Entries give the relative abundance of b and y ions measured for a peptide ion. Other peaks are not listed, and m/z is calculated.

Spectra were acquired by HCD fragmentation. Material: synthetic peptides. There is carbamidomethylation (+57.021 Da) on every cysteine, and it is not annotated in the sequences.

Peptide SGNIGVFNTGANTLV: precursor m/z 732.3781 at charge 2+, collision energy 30
<peaks>
118.086 6.0 y1
145.061 7.0 b2
231.170 39.8 y2
259.104 100.0 b3
372.188 38.5 b4
429.209 20.9 b5
446.261 4.2 y4
528.278 55.1 b6
675.346 15.4 b7
789.389 9.3 b8
789.410 9.3 y8
890.437 6.7 b9
936.479 6.9 y9
947.458 4.3 b10
1018.495 11.2 b11
1132.538 10.4 b12
1233.586 19.0 b13
</peaks>

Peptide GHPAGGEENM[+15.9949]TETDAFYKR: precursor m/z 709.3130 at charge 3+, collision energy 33
<peaks>
175.119 14.2 y1
195.088 100.0 b2
292.140 1.5 b3
303.214 3.9 y2
342.695 3.6 y5^2+
363.178 1.5 b4
420.199 1.1 b5
425.178 4.0 b9^2+
450.732 4.3 y7^2+
466.277 9.2 y3
498.696 3.8 b10^2+
515.254 1.1 y8^2+
565.777 1.7 y9^2+
606.263 4.3 b7
613.346 8.7 y4
639.295 1.9 y10^2+
684.383 22.3 y5
696.317 1.6 y11^2+
735.306 5.5 b8
799.410 12.4 y6
849.349 10.7 b9
882.381 6.0 y15^2+
900.457 25.9 y7
917.899 5.0 y16^2+
966.426 51.8 y17^2+
996.384 1.8 b10
1029.500 19.0 y8
1130.548 17.8 y9
1391.626 1.5 y11
</peaks>

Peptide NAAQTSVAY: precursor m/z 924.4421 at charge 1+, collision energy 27
<peaks>
186.087 93.3 b2
253.118 20.2 y2
257.124 100.0 b3
385.183 94.3 b4
486.231 97.4 b5
540.266 43.0 y5
573.263 52.4 b6
668.325 20.5 y6
672.331 55.3 b7
743.368 50.0 b8
</peaks>

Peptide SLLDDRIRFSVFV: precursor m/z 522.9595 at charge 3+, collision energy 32
<peaks>
118.086 26.2 y1
201.123 13.6 b2
265.155 16.4 y2
485.277 2.4 b8^2+
512.309 5.9 y8^2+
558.812 1.0 b9^2+
569.822 32.6 y9^2+
602.328 31.2 b10^2+
627.336 12.7 y10^2+
651.862 70.8 b11^2+
683.878 100.0 y11^2+
725.396 56.4 b12^2+
740.420 6.3 y12^2+
</peaks>

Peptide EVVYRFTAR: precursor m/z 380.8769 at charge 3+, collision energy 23
<peaks>
175.119 1.5 y1
229.118 1.5 b2
246.156 2.0 y2
325.690 20.8 y5^2+
347.204 3.1 y3
407.222 100.0 y6^2+
448.237 1.2 b7^2+
456.756 88.7 y7^2+
494.272 2.8 y4
506.290 4.2 y8^2+
</peaks>

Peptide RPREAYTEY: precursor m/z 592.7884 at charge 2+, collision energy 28
<peaks>
182.081 16.4 y1
254.161 16.8 b2
270.156 9.4 b4^2+
305.675 3.9 b5^2+
311.124 3.9 y2
387.206 6.5 b6^2+
410.262 6.1 b3
412.171 4.2 y3
437.730 11.6 b7^2+
502.251 100.0 b8^2+
539.305 3.5 b4
610.342 1.4 b5
646.272 2.1 y5
773.405 1.6 b6
931.416 11.6 y7
1003.496 1.6 b8
1028.468 12.9 y8
</peaks>

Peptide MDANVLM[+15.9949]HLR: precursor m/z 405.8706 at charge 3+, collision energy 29
<peaks>
175.119 43.8 y1
213.135 12.4 y3^2+
247.075 36.6 b2
286.652 9.0 y4^2+
288.203 30.8 y2
318.112 3.1 b3
343.194 24.2 y5^2+
392.729 17.8 y6^2+
425.262 83.4 y3
432.155 6.0 b4
449.750 30.3 y7^2+
485.269 21.7 y8^2+
531.223 5.4 b5
542.782 20.5 y9^2+
572.297 75.5 y4
685.381 100.0 y5
784.450 29.8 y6
898.493 13.9 y7
</peaks>

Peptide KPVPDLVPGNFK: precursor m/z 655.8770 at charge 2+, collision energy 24
<peaks>
147.113 10.3 y1
226.155 13.2 b2
294.181 7.2 y2
325.223 70.3 b3
408.224 1.9 y3
465.246 1.8 y4
493.769 18.2 y9^2+
537.303 7.6 b5
543.303 7.0 y10^2+
562.298 61.5 y5
582.824 4.1 b11^2+
591.830 17.3 y11^2+
650.387 4.0 b6
661.367 6.2 y6
749.456 46.5 b7
774.451 9.4 y7
889.478 3.3 y8
903.530 1.8 b9
986.531 100.0 y9
1017.573 12.7 b10
1085.599 18.8 y10
1164.641 11.8 b11
1182.652 22.6 y11
</peaks>

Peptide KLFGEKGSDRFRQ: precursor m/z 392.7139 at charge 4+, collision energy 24
<peaks>
147.076 4.8 y1
242.186 1.8 b2
303.178 1.8 y2
303.677 8.2 y4^2+
331.846 9.0 y8^3+
361.191 1.4 y5^2+
373.537 0.9 b10^3+
374.860 1.1 y9^3+
389.255 1.6 b3
393.867 8.8 y10^3+
404.707 3.4 y6^2+
433.217 68.2 y7^2+
442.890 59.7 y11^3+
446.276 1.8 b4
450.246 1.7 y3
480.585 100.0 y12^3+
481.751 1.5 b9^2+
497.265 15.8 y8^2+
561.786 2.6 y9^2+
575.319 3.2 b5
590.297 35.7 y10^2+
663.831 12.6 y11^2+
</peaks>

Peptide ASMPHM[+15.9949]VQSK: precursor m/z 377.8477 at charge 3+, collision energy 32
<peaks>
147.113 24.3 y1
159.076 25.6 b2
234.145 36.3 y2
362.203 12.1 y3
373.187 82.7 y6^2+
421.713 100.0 y7^2+
461.272 23.0 y4
608.307 42.7 y5
745.366 25.9 y6
842.419 30.2 y7
</peaks>

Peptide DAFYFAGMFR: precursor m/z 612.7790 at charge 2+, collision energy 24
<peaks>
175.119 3.1 y1
187.071 16.6 b2
322.187 4.9 y2
334.140 58.6 b3
364.681 1.1 y6^2+
446.213 4.1 y7^2+
453.228 4.5 y3
497.203 14.1 b4
510.249 38.8 y4
519.747 11.1 y8^2+
581.286 55.5 y5
644.271 5.4 b5
715.309 2.8 b6
728.355 100.0 y6
891.418 80.6 y7
1038.487 14.7 y8
</peaks>

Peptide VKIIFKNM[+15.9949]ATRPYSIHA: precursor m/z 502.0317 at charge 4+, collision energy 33
<peaks>
227.114 72.2 y2
228.171 41.0 b2
340.198 4.9 y3
341.255 16.8 b3
468.907 17.6 y12^3+
472.751 6.2 y8^2+
508.270 17.4 y9^2+
517.929 38.0 y13^3+
555.624 58.1 y14^3+
581.787 16.7 y10^2+
590.293 5.5 y5
593.319 100.0 y15^3+
636.017 24.8 y16^3+
638.809 46.1 y11^2+
687.346 12.2 y6
702.856 44.4 y12^2+
776.390 89.4 y13^2+
832.932 16.3 y14^2+
833.461 15.5 b14^2+
1015.532 6.1 y9
</peaks>

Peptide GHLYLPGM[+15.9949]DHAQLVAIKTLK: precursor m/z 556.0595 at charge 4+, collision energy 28
<peaks>
147.113 9.9 y1
195.088 84.7 b2
245.173 1.5 y4^2+
260.197 1.3 y2
301.715 6.5 y5^2+
308.172 47.3 b3
337.234 13.0 y6^2+
341.190 1.1 b6^2+
361.245 11.8 y3
369.700 1.1 b7^2+
386.768 6.8 y7^2+
407.927 1.3 y11^3+
443.310 1.0 y8^2+
446.208 4.0 b12^3+
446.270 1.1 y12^3+
471.235 29.6 b4
489.340 20.3 y4
542.858 3.9 y10^2+
546.640 62.2 y15^3+
569.261 1.0 b10^2+
584.319 52.6 b5
602.424 21.3 y5
604.779 3.2 b11^2+
611.388 5.2 y11^2+
638.689 2.9 y17^3+
654.680 1.4 b18^3+
668.809 58.0 b12^2+
673.461 75.8 y6
676.383 3.7 y18^3+
681.372 2.9 b6
725.351 63.9 b13^2+
738.393 1.2 b7
742.419 3.7 y13^2+
770.929 16.0 y14^2+
772.529 12.5 y7
774.885 11.6 b14^2+
810.404 15.8 b15^2+
819.456 100.0 y15^2+
875.998 12.1 y16^2+
885.613 3.5 y8
957.529 2.8 y17^2+
1013.672 1.2 y9
</peaks>

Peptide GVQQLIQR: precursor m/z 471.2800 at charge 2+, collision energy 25
<peaks>
157.097 43.0 b2
175.119 25.4 y1
265.176 2.9 y4^2+
285.156 29.2 b3
303.178 62.7 y2
329.206 0.9 y5^2+
393.235 56.8 y6^2+
413.214 9.0 b4
416.262 77.3 y3
442.769 3.3 y7^2+
526.298 15.9 b5
529.346 62.5 y4
639.382 8.2 b6
657.404 100.0 y5
767.441 3.9 b7
785.463 82.0 y6
</peaks>